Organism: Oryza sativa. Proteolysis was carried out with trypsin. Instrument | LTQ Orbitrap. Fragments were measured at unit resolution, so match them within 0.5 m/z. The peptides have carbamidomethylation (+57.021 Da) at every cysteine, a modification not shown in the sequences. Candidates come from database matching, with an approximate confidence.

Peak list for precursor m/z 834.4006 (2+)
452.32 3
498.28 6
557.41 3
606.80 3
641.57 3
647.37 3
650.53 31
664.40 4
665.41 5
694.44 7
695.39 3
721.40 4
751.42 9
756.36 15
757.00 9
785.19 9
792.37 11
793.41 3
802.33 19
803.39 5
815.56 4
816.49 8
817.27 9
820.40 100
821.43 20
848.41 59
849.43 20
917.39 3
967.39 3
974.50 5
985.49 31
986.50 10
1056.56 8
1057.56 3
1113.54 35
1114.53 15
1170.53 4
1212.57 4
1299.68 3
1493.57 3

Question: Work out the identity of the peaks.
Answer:
820.40,b9
848.41,y7
1113.54,y10
985.49,y8
650.53,y12++
849.43,y7 iso1
821.43,b9 iso1
802.33,b9-H2O
1114.53,y10 iso1
756.36,y14++
792.37,a9
986.50,y8 iso1
751.42,y6
785.19,y15++
1056.56,y9
694.44,y5
498.28,y3
803.39,b9-H2O iso1
974.50,b11
665.41,b8-H2O
1170.53,b13
1212.57,y11
1299.68,y12
967.39,y8-H2O
917.39,b10
1057.56,y9 iso1
557.41,y10++
695.39,y5 iso1
606.80,y11++

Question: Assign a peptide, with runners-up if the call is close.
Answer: VGPDSVGAHPGPVCYR
Match confidence: high
Lower-ranked matches: none in contention